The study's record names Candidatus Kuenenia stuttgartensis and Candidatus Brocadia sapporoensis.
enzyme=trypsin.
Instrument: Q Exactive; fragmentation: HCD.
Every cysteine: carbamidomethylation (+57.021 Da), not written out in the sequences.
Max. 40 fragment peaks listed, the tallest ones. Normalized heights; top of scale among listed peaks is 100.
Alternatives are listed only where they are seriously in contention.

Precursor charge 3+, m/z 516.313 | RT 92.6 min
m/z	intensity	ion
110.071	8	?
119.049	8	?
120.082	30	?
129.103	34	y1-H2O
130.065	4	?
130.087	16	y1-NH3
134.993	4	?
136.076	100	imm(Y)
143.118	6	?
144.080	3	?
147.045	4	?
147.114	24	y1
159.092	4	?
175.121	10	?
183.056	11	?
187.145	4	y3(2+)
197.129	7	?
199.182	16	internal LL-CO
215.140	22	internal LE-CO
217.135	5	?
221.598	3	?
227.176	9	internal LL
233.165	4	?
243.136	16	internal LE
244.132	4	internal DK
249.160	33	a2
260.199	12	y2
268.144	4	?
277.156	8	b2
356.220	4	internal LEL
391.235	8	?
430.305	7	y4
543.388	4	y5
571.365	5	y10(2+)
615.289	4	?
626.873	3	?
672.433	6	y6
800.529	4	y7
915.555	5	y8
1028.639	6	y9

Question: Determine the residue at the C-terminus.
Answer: Lysine, K.

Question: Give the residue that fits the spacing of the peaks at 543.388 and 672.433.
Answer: Subtraction gives 129.045, which matches the residue mass of glutamate (E) (129.043).

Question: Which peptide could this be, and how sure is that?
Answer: YLELLDKEIGILK
Confidence in the match: 99%

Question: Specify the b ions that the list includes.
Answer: b2.

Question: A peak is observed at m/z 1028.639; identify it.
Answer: m/z 1028.639 is y9: the last 9 residues (LDKEIGILK), charge 1+.

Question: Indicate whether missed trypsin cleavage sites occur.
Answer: Uncut after K7; total 1.